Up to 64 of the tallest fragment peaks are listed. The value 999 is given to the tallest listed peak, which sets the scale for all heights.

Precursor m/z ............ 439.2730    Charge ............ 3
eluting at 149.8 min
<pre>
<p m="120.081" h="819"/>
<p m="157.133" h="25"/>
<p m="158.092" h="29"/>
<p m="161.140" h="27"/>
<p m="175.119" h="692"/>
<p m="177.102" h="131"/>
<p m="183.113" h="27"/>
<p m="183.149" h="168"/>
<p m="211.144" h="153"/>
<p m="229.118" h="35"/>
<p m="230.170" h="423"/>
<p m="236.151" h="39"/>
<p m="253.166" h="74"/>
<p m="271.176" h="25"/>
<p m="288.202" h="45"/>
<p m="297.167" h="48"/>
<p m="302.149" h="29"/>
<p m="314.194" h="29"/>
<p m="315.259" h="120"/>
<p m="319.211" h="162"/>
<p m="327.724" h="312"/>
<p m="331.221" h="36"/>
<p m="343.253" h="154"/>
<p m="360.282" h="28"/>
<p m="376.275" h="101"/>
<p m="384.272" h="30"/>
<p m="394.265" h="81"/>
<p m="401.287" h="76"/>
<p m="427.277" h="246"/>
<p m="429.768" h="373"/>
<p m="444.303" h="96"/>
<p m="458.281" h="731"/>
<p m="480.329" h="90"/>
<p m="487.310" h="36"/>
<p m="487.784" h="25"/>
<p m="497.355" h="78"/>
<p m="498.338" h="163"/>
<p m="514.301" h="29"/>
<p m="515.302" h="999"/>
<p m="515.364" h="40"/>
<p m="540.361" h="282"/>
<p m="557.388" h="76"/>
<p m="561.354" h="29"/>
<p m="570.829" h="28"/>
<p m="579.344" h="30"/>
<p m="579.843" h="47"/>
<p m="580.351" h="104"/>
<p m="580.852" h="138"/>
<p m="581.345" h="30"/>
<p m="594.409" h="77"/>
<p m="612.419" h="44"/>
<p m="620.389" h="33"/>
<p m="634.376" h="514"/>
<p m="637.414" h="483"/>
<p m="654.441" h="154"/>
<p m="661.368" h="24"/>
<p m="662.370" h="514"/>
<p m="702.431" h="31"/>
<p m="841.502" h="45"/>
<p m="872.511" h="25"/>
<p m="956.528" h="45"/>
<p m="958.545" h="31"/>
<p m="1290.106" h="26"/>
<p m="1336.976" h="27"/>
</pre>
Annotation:
175.12  y1
331.22  y2
444.30  y3
557.39  y4
654.44  y5
327.72  y5++
429.77  y7++
343.25  b1
458.28  b2
515.30  b3
662.37  b4
872.51  b6
158.09  y1-NH3
314.19  y2-NH3
427.28  y3-NH3
540.36  y4-NH3
637.41  y5-NH3
319.21  y5-NH3++
841.50  y7-NH3
956.53  y8-NH3
315.26  a1
487.31  a3
634.38  a4
183.15  internal PL-CO
211.14  internal PL
302.15  internal GFP
480.33  internal PLLR
120.08  imm(F)
230.17  cleaved tag
Likeliest peptide: [+229.1629]-LDGFPLLRR, 99%
Molecular formula: C58[13C]4H103N16[15N]O14
Matched intensity: 81%
Bonds covered: 8 of 8
From protein: U2 small nuclear ribonucleoprotein A' (SNRPA1, P09661)
Organism: Homo sapiens
Observed mass: 1314.797 Da
Residues the ladder does not order: none

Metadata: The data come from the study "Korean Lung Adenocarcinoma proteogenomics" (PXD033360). The sample is from Homo sapiens. Protease used: trypsin. Mass spectrometer Q Exactive, fragmentation HCD.